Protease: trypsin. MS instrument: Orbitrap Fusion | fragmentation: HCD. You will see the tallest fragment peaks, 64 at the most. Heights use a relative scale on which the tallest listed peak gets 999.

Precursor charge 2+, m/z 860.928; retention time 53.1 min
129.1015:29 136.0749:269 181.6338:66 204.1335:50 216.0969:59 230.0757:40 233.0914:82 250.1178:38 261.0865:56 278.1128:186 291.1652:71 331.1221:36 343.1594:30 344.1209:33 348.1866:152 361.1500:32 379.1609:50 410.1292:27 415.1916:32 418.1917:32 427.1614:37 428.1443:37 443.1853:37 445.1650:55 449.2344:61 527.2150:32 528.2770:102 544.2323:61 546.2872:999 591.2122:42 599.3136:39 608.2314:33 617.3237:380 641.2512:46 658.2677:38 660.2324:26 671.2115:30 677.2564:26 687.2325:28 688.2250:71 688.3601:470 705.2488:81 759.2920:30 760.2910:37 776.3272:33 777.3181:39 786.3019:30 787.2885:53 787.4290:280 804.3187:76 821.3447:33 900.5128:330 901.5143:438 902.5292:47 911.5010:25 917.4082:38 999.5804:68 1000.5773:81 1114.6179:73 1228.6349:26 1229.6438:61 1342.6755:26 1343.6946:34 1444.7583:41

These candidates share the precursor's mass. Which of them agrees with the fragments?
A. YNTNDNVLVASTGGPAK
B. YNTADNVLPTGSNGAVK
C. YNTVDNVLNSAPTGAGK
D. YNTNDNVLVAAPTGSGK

Selected: D, YNTNDNVLVAAPTGSGK.

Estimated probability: 99%
Peak labels: 129.1015 y1-18 | 136.0749 Y immonium | 204.1335 y2 | 216.0969 NT internal | 230.0757 ND internal | 250.1178 a2 | 261.0865 b2-17 | 278.1128 b2 | 291.1652 y3 | 331.1221 TND internal | 343.1594 PTGS internal | 344.1209 NDN internal | 348.1866 y4 | 361.1500 b3-18 | 379.1609 b3 | 443.1853 NDNV internal | 445.1650 NTND internal | 449.2344 y5 | 528.2770 y6-18 | 546.2872 y6 | 599.3136 y7-18 | 608.2314 b5 | 617.3237 y7 | 688.3601 y8 | 705.2488 b6-17 | 787.4290 y9 | 804.3187 b7-17 | 821.3447 b7 | 900.5128 y10 | 999.5804 y11 | 1000.5773 y11 M+1